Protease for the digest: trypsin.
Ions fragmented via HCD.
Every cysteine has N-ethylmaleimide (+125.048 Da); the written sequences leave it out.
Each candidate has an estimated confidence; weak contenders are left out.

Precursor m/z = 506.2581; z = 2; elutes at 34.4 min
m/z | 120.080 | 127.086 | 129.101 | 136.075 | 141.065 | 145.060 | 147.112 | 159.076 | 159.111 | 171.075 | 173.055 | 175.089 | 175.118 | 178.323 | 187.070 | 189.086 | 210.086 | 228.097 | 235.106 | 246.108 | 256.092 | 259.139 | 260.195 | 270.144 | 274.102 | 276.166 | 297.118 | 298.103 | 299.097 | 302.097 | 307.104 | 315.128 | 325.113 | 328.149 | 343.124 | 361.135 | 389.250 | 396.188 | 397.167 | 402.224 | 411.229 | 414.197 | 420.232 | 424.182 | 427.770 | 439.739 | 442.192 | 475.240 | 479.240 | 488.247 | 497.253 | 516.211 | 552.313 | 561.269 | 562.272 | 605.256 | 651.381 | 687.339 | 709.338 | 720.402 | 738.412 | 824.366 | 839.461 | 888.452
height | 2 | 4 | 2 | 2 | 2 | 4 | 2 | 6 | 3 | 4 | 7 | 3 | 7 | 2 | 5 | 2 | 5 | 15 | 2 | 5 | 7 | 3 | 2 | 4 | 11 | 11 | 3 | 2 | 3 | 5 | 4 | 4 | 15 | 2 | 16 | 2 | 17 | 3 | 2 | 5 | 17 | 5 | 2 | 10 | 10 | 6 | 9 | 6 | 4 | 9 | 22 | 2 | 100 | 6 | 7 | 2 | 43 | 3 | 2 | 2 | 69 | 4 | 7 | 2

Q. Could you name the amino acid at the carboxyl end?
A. Arginine, R.

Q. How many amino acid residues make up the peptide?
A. Number of residues: 9.

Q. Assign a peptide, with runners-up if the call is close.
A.
#1 DGTSVYITR - 0.99

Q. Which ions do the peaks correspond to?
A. 552.313 -> y4, 738.412 -> y6, 651.381 -> y5, 497.253 -> precursor-H2O²⁺, 389.250 -> y3, 411.229 -> y7-H2O²⁺, 343.124 -> b4-H2O, 276.166 -> y2, 274.102 -> b3, 442.192 -> b5-H2O, 175.118 -> y1, 256.092 -> b3-H2O, 839.461 -> y7, 173.055 -> b2, 439.739 -> y8-H2O²⁺, 159.076 -> internal GT, 246.108 -> a3, 145.060 -> a2, 171.075 -> internal TS-H2O, 259.139 -> y2-NH3, 720.402 -> y6-H2O, 361.135 -> b4, 136.075 -> Y immonium, 141.065 -> internal GT-H2O, 605.256 -> b6-H2O, 189.086 -> internal TS, 420.232 -> y7²⁺

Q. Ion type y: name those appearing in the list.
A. y1, y2, y3, y4, y5, y6 and y7.

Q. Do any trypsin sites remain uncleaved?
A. No missed cleavages.

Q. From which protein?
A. arginine--tRNA ligase (RHTO0S_07e00188g, A0A061AYC8, Rhodotorula toruloides), residues 365 to 373 (shared; other genes: 2).